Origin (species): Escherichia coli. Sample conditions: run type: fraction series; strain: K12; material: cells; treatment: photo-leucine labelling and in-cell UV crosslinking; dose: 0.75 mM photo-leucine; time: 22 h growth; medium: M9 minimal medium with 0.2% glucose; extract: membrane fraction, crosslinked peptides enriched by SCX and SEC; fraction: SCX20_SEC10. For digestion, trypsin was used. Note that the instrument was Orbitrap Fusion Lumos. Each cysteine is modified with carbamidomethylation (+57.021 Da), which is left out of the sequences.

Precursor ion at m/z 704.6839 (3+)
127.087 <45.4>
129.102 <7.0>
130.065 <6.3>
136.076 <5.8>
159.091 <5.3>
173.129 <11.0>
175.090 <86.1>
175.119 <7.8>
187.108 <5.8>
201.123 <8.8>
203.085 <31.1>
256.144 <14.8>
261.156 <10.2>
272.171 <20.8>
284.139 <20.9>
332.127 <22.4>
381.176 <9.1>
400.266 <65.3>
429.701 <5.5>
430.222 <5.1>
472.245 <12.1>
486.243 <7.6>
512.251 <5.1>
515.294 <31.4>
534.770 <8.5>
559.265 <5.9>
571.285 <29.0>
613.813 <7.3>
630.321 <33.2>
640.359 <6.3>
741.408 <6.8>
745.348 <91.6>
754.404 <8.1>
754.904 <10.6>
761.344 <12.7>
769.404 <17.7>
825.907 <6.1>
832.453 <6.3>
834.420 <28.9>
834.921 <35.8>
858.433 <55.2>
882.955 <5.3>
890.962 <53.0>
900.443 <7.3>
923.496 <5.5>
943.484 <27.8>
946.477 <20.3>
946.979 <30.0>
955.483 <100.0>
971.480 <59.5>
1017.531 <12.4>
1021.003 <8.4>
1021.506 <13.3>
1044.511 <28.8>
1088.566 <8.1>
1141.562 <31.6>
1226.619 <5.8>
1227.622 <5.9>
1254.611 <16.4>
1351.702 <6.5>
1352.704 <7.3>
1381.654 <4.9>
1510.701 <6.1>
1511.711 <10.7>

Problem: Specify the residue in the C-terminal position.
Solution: R, that is, arginine.

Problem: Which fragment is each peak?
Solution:
- 159.091: Imm-W
- 175.090: a(2)
- 175.119: y(1)
- 203.085: b(2)
- 256.144: internal-PW-CO
- 272.171: y(2)
- 284.139: internal-PW
- 332.127: b(3)
- 381.176: b(6)^2+
- 400.266: y(3)
- 429.701: b(7)^2+
- 430.222: internal-LCR
- 486.243: b(8)^2+
- 512.251: internal-PWID
- 515.294: y(4)
- 534.770: b(9)^2+
- 559.265: internal-ELCR
- 571.285: y(9)^2+
- 630.321: y(5)
- 745.348: y(6)
- 754.404: y(12)^2+
- 754.904: y(12)^2+ M+1
- 761.344: b(6)
- 825.907: y(13)-NH3^2+
- 834.420: y(13)^2+
- 834.921: y(13)^2+ M+1
- 858.433: y(7)
- 890.962: y(14)^2+
- 943.484: a(8)
- 946.477: y(15)-H2O^2+
- 946.979: y(15)-H2O^2+ M+1
- 955.483: y(15)^2+
- 971.480: b(8)
- 1021.003: y(16)^2+
- 1021.506: y(16)^2+ M+1
- 1044.511: y(8)
- 1141.562: y(9)
- 1226.619: a(10)
- 1227.622: a(10) M+1
- 1254.611: b(10)
- 1351.702: y(11)
- 1352.704: y(11) M+1

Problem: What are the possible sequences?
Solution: AMELCRPLPWIDDDKPR (confidence 99%)

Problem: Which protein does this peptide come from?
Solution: UPF0283 membrane protein YcjF (ycjF, Q8X8K9), residues 312 to 328.